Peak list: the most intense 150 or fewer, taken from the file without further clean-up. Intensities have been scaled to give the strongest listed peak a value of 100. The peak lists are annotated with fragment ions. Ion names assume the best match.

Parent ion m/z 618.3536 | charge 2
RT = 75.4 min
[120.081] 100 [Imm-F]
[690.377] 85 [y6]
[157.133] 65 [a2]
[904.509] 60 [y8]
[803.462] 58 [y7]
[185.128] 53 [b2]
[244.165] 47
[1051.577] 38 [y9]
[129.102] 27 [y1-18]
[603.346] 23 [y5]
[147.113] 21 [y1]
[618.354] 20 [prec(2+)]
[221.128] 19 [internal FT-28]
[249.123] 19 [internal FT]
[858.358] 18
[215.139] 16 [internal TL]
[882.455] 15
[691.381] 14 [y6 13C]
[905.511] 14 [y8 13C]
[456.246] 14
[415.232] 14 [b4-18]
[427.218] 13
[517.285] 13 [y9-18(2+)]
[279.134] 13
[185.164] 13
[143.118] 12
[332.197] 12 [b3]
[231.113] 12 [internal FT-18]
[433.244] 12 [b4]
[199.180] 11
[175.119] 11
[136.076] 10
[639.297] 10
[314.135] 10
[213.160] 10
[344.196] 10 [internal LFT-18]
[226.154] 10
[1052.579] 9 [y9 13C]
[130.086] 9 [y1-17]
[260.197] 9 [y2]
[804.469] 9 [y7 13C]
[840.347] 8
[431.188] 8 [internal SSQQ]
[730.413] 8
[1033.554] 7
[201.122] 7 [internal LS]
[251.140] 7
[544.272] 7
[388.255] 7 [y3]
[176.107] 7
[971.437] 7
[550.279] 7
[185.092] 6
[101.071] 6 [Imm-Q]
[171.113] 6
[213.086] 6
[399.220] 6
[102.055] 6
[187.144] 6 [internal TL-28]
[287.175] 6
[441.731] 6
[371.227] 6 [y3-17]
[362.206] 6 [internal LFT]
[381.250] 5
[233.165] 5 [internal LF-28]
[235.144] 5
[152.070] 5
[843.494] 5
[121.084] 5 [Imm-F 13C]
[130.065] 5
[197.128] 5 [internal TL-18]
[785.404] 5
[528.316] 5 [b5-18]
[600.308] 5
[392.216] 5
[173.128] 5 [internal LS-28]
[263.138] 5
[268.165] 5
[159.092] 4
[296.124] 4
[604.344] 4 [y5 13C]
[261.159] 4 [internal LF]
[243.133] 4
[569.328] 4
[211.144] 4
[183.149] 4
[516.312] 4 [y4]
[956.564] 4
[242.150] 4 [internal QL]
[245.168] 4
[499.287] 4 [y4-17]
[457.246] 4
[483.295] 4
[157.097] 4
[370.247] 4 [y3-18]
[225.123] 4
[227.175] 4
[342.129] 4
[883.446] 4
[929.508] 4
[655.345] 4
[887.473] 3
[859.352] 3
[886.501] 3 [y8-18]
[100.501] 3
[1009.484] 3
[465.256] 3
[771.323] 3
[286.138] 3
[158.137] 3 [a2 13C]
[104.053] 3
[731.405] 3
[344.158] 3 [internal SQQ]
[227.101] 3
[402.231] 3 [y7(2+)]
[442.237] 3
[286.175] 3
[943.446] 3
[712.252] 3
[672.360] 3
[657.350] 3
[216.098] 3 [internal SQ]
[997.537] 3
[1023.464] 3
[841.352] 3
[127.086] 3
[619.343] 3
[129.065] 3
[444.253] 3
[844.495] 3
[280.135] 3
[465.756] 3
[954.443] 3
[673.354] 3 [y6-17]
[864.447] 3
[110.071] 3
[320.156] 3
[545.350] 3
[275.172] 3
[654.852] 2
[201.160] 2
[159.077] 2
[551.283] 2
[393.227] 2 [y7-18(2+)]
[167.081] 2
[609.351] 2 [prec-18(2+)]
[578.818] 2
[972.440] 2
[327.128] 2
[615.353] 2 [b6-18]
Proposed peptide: ALFTLSSQQLK 99%
Modifications: none | Precursor error: +0.4 ppm | Intensity explained: 61% | Cleavages seen: 9 of 10 | Measured neutral mass: 1234.693 Da

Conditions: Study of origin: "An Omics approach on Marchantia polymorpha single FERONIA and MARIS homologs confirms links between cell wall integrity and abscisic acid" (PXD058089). Species sampled: Marchantia polymorpha. Sample details: run type: fraction series; material: thallus with rhizoids; pooled conditions: Tak-1, Tak-2, Mpfer-1, Mpmri-1; extract: strong cation exchange fractionation; fraction: SCX fraction 7. Digestion enzyme: trypsin. Setup: Q Exactive Plus, HCD.